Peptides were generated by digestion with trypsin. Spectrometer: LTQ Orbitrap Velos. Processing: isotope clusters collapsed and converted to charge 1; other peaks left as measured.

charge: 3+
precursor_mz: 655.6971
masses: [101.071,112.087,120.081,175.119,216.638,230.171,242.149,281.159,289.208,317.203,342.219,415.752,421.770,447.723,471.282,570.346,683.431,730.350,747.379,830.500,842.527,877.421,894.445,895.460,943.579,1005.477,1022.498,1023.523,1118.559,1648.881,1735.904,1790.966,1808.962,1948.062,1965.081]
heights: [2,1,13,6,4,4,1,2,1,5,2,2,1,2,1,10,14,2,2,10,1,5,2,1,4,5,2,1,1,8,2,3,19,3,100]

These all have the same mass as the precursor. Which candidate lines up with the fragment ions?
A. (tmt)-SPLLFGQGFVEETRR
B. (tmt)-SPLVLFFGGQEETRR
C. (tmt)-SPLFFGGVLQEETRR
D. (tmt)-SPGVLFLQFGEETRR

(tmt)-SPGVLFLQFGEETRR, option D.

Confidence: 99%
Peak annotations: imm Q at 101.071, imm R-NH3 at 112.087, imm F at 120.081, y1 at 175.119, y3^2+ at 216.638, intact tag at 230.171, int LQ at 242.149, y4^2+ at 281.159, a1 at 289.208, b1 at 317.203, y7^2+ at 447.723, b3 at 471.282, b4 at 570.346, b5 at 683.431, y6-NH3 at 730.350, y6 at 747.379, b6 at 830.500, y7-NH3 at 877.421, y7 at 894.445, b7 at 943.579, y8-NH3 at 1005.477, y8 at 1022.498, y9-NH3 at 1118.559, y14 at 1648.881, b14 at 1790.966, precursor at 1965.081